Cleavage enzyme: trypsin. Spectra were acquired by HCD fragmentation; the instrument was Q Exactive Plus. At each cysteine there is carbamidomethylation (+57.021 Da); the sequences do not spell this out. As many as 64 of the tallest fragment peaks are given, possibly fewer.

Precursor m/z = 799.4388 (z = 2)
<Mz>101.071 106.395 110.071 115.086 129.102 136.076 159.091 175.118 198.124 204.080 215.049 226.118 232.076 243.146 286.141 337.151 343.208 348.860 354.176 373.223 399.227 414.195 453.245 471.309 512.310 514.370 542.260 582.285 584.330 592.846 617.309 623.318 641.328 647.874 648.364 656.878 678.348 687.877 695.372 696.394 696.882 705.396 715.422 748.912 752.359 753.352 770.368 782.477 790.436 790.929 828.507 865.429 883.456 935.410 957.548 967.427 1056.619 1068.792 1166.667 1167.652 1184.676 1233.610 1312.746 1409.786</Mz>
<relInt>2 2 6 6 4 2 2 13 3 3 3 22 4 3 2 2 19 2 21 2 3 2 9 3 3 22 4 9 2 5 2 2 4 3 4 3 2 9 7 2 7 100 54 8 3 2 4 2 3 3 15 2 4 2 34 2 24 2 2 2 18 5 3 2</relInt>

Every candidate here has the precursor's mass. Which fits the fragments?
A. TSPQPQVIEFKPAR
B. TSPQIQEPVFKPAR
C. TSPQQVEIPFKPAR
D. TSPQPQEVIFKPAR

(C)

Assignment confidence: secure
Explained peaks: y1 at 175.118; y3 at 343.208; y4 at 471.309; y6 at 715.422; y7 at 828.507; y8 at 957.548; y9 at 1056.619; y10 at 1184.676; y10++ at 592.846; y11 at 1312.746; y11++ at 656.878; y12 at 1409.786; y12++ at 705.396; y13++ at 748.912; b3 at 286.141; b4 at 414.195; b5 at 542.260; b6 at 641.328; b7 at 770.368; b8 at 883.456; y10-H2O at 1166.667; y10-NH3 at 1167.652; y10-NH3++ at 584.330; y11-H2O++ at 647.874; y11-NH3++ at 648.364; y12-H2O++ at 696.394; y12-NH3++ at 696.882; b6-H2O at 623.318; b7-H2O at 752.359; b7-NH3 at 753.352; b8-H2O at 865.429; precursor-H2O++ at 790.436; precursor-NH3++ at 790.929; internal PQ-CO at 198.124; internal PQ at 226.118; internal PQQ at 354.176; internal PFK at 373.223; internal PQQV at 453.245; internal PQQVE at 582.285; internal PQQVEI at 695.372; immonium Q at 101.071